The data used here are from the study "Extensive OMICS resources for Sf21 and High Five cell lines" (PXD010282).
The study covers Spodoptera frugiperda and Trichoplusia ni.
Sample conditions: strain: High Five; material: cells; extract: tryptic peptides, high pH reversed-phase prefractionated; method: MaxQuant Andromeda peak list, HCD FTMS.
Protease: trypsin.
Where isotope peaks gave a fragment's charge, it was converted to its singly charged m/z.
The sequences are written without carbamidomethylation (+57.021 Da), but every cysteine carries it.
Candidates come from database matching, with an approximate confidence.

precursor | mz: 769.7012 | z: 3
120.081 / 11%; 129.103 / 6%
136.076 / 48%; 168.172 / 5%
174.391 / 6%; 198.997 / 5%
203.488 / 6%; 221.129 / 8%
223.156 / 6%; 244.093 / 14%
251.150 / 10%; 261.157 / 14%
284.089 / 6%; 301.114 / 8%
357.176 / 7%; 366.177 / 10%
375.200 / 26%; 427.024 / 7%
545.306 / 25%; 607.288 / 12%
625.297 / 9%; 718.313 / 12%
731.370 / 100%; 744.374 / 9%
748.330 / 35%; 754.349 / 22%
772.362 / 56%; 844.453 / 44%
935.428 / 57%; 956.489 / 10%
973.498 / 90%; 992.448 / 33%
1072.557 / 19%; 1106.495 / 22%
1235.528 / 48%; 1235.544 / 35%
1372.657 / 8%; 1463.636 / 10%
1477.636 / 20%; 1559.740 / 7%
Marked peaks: 261.157 (y2 +NK), 375.200 (y3 +N), 545.306 (y5 +GI), 731.370 (y7 +GE), 844.453 (y8 +L), 973.498 (y9 +E), 1072.557 (y10 +V), 1372.657 (y13 +GNE), 251.150 (b2 +HI), 366.177 (b3 +D), 625.297 (b6 +TAS), 772.362 (b7 +F), 935.428 (b8 +Y), 992.448 (b9 +G), 1106.495 (b10 +N), 1235.528 (b11 +E), 1463.636 (b13 +VE), 129.103 (y1-H2O), 607.288 (b6-H2O), 754.349 (b7-H2O), 223.156 (a2), 244.093 (int. NE), 301.114 (int. GNE), 357.176 (int. LGEG), 120.081 (imm(F)), 136.076 (imm(Y))
Sequences that fit:
- HIDTASFYGNEVELGEGINNK - 99%
PTMs: none
Mass error: +0.1 ppm
Matched intensity: 81%
Observed mass: 2306.082 Da